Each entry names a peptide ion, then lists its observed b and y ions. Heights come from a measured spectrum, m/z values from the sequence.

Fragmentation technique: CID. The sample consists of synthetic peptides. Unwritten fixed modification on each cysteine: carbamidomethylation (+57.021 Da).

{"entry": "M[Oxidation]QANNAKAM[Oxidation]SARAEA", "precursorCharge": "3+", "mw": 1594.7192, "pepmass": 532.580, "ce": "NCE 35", "ions": [[259.140,2.0,"y5(2+)"],[276.101,8.0,"b2"],[347.138,5.0,"b3"],[411.692,2.0,"y8(2+)"],[446.236,1.0,"y4"],[461.181,1.0,"b4"],[475.740,5.0,"y9(2+)"],[496.718,4.0,"b9(2+)"],[511.258,100.0,"y10(2+)"],[517.273,3.0,"y5"],[568.280,8.0,"y11(2+)"],[575.224,1.0,"b5"],[604.305,6.0,"y6"],[625.301,32.0,"y12(2+)"],[646.261,2.0,"b6"],[660.820,71.0,"y13(2+)"],[689.322,2.0,"b13(2+)"],[724.849,6.0,"y14(2+)"],[751.340,3.0,"y7"],[753.843,2.0,"b14(2+)"],[822.377,4.0,"y8"]]}

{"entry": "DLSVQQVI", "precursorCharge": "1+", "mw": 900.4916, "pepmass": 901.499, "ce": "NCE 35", "ions": [[487.287,4.0,"y4"],[543.277,5.0,"b5"],[586.356,4.0,"y5"],[671.336,14.0,"b6"],[673.388,6.0,"y6"],[770.404,100.0,"b7"],[786.472,5.0,"y7"]]}

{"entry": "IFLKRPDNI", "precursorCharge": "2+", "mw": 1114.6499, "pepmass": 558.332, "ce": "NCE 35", "ions": [[246.145,3.0,"y2"],[261.160,21.0,"b2"],[371.714,4.0,"y6(2+)"],[374.244,4.0,"b3"],[428.256,31.0,"y7(2+)"],[435.763,20.0,"b7(2+)"],[458.225,10.0,"y4"],[492.785,16.0,"b8(2+)"],[502.339,100.0,"b4"],[614.326,16.0,"y5"],[658.440,11.0,"b5"],[742.421,23.0,"y6"],[855.505,32.0,"y7"],[870.520,10.0,"b7"],[984.562,2.0,"b8"],[1002.573,2.0,"y8"]]}

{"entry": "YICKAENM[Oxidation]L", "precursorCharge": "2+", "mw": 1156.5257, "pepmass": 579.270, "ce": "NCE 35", "ions": [[277.155,27.0,"b2"],[279.137,8.0,"y2"],[393.180,28.0,"y3"],[437.185,20.0,"b3"],[441.196,13.0,"y7(2+)"],[513.723,85.0,"b8(2+)"],[522.223,70.0,"y4"],[565.280,5.0,"b4"],[593.260,4.0,"y5"],[636.317,9.0,"b5"],[721.355,23.0,"y6"],[765.360,29.0,"b6"],[879.403,9.0,"b7"],[881.386,100.0,"y7"],[1026.438,3.0,"b8"]]}